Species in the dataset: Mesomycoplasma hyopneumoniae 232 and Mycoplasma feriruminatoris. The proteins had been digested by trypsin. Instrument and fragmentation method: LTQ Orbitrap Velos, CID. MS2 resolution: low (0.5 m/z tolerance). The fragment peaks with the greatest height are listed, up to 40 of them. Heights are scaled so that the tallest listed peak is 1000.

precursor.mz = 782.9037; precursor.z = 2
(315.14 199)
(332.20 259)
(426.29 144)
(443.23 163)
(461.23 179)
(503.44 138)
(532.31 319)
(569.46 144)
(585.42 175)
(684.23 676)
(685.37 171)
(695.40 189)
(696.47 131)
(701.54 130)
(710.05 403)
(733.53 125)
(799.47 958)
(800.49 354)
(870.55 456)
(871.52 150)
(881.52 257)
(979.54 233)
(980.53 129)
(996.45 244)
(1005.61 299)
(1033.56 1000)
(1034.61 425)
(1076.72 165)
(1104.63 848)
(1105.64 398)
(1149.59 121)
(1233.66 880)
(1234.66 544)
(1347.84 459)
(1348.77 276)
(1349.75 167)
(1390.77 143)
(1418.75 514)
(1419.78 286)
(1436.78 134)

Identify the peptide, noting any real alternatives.
VVTIRDDAYAENAK (secure)

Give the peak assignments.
[(332.20, "y3"), (461.23, "y4"), (532.31, "y5"), (695.40, "y6"), (881.52, "y8"), (996.45, "y9"), (733.53, "y13++"), (569.46, "b5"), (799.47, "b7"), (870.55, "b8"), (1033.56, "b9"), (1104.63, "b10"), (1233.66, "b11"), (1347.84, "b12"), (1418.75, "b13"), (710.05, "b13++"), (315.14, "y3-NH3"), (443.23, "y4-H2O"), (1005.61, "a9"), (1390.77, "a13"), (800.49, "b7 13C"), (871.52, "b8 13C"), (1034.61, "b9 13C"), (1105.64, "b10 13C"), (1234.66, "b11 13C"), (1348.77, "b12 13C"), (1419.78, "b13 13C")]

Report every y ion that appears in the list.
y3, y4, y5, y6, y8, y9 and y13.

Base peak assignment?
The annotation at m/z 1033.56 is b9, which stands for the first 9 residues (VVTIRDDAY), charge 1+.

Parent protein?
P146 adhesin like-protein, p97 paralog (p146, Q5ZZM3, Mesomycoplasma hyopneumoniae), residues 1208 to 1221.

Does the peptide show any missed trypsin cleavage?
1 in total, after R5.